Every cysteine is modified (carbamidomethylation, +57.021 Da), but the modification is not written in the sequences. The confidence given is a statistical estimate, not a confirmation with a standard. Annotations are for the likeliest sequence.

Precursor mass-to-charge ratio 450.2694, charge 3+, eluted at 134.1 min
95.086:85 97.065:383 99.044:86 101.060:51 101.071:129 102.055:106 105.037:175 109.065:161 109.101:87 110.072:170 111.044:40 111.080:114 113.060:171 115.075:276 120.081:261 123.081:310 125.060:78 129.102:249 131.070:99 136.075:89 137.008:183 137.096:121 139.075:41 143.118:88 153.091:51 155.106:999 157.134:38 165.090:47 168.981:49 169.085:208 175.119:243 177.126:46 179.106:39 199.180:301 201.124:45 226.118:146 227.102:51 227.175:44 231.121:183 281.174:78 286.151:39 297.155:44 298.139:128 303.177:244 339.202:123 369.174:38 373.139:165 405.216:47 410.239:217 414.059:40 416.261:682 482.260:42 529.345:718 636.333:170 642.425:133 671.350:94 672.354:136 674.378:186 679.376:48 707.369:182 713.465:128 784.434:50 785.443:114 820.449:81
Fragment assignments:
mz,ion
175.119,y1 +R
303.177,y2 +Q
416.261,y3 +L
529.345,y4 +L
642.425,y5 +L
713.465,y6 +A
297.155,b3 +APQ
410.239,b4 +L
636.333,b6 +PE
707.369,b7 +A
820.449,b8 +L
286.151,y2-NH3
679.376,a7
298.139,internal PEA
339.202,internal PQL
101.071,immonium Q
102.055,immonium E
Candidate sequences:
1. APQLPEALLLQR: firm, 99%
Elemental formula: C61H105N17O17 | Calculated mass: 1347.7874 Da | Precursor mass error: -0.8 ppm | Explained intensity: 34% | Bond coverage: 8 of 11 | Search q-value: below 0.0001

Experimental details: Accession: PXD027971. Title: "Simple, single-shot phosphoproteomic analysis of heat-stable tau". The study covers Macaca mulatta and Rattus norvegicus. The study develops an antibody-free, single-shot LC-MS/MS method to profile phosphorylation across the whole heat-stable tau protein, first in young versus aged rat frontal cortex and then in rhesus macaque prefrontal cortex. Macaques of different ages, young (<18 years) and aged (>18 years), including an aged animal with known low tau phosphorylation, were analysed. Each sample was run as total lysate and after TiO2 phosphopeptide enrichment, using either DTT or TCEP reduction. Conditions of this sample: material: dorsolateral prefrontal cortex; time: 19.5 years of age; age group: aged, low tau phosphorylation; extract: heat-stable fraction, total lysate (unenriched). The protein sample was treated with trypsin for digestion. Acquired on Q Exactive.